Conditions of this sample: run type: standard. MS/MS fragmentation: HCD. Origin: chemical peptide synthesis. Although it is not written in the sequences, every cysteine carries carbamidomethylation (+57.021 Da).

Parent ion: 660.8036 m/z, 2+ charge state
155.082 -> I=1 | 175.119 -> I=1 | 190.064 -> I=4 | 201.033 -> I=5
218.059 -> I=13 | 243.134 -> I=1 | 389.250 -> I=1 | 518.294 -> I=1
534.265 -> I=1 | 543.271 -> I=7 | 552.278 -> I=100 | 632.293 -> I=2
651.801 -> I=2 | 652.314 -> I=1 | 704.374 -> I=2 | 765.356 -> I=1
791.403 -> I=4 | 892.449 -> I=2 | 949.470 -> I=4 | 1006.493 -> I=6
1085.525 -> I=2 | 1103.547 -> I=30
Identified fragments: int PG 155.082 | y1 175.119 | a2 190.064 | b2 218.059 | y3 389.250 | y4 518.294 | y10-H2O++ 543.271 | y10++ 552.278 | y11++ 632.293 | precursor-H2O++ 651.801 | y5 704.374 | y6 791.403 | y7 892.449 | y8 949.470 | y9 1006.493 | y10 1103.547
Leading candidate: GCPGGTSWETLR (confident)
PTMs: only the fixed ones
Elemental formula: C55H85N17O19S
Theoretical neutral mass: 1319.5928 Da
Neutral mass: 1319.593 Da